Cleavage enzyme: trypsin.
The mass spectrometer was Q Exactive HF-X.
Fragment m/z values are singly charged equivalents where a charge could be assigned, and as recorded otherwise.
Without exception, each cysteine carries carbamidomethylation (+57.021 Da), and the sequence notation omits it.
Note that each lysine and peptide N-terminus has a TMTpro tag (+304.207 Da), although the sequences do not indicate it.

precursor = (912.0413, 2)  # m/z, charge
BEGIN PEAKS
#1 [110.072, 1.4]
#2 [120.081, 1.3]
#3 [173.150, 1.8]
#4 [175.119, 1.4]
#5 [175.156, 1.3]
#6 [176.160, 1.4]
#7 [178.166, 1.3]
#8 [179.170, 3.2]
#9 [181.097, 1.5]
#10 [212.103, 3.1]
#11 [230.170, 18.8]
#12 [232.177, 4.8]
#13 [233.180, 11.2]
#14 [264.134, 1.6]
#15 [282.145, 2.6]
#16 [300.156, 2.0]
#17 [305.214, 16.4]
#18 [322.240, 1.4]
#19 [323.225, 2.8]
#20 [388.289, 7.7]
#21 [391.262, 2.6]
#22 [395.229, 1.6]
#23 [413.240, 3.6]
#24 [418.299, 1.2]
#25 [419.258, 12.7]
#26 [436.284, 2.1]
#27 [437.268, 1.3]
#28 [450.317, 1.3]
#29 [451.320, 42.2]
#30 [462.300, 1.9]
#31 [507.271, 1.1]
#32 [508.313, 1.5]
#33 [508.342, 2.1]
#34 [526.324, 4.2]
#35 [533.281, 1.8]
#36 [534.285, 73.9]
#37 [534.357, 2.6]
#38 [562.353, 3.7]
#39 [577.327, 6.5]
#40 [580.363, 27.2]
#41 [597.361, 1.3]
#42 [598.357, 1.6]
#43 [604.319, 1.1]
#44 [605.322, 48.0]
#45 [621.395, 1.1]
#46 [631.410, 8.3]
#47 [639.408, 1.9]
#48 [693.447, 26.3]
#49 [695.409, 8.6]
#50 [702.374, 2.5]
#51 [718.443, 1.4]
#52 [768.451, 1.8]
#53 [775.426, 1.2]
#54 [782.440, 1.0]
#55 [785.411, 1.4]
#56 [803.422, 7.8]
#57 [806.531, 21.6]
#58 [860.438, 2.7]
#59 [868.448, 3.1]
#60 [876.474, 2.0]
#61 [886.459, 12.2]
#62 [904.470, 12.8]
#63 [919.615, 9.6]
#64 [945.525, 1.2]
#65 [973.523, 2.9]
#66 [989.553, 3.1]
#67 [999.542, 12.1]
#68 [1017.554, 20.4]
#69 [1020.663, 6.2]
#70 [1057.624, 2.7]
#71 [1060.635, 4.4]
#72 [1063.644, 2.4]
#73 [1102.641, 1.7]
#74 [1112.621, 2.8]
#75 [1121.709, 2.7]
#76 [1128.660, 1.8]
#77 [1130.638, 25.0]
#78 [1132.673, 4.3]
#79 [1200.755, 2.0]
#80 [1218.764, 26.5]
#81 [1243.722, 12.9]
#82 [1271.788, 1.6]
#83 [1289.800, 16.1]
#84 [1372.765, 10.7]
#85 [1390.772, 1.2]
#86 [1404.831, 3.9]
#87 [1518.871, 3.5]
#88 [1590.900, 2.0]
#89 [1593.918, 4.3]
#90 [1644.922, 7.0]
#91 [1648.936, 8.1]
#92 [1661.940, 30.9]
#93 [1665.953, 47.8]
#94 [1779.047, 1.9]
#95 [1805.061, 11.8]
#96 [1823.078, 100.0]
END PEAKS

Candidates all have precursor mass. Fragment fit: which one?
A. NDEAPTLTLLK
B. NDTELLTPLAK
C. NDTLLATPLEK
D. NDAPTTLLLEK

D. Matching b and y ions: 6 for A, 6 for B, 10 for C and 20 for D.

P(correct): 0.99
What each peak is: 451.32 [y1], 580.36 [y2], 693.45 [y3], 806.53 [y4], 919.62 [y5], 1020.66 [y6], 1121.71 [y7], 1218.76 [y8], 1289.80 [y9], 1404.83 [y10], 419.26 [b1], 534.29 [b2], 605.32 [b3], 702.37 [b4], 803.42 [b5], 904.47 [b6], 1017.55 [b7], 1130.64 [b8], 1243.72 [b9], 1372.77 [b10], 562.35 [y2-H2O], 1200.76 [y8-H2O], 1271.79 [y9-H2O], 785.41 [b5-H2O], 886.46 [b6-H2O], 999.54 [b7-H2O], 1112.62 [b8-H2O], 391.26 [a1], 577.33 [a3], 775.43 [a5], 876.47 [a6], 989.55 [a7], 1102.64 [a8], 1823.08 [p], 282.15 [internal-PTT-H2O], 300.16 [internal-PTT], 413.24 [internal-PTTL], 526.32 [internal-PTTLL], 639.41 [internal-PTTLLL], 305.21 [intact tag]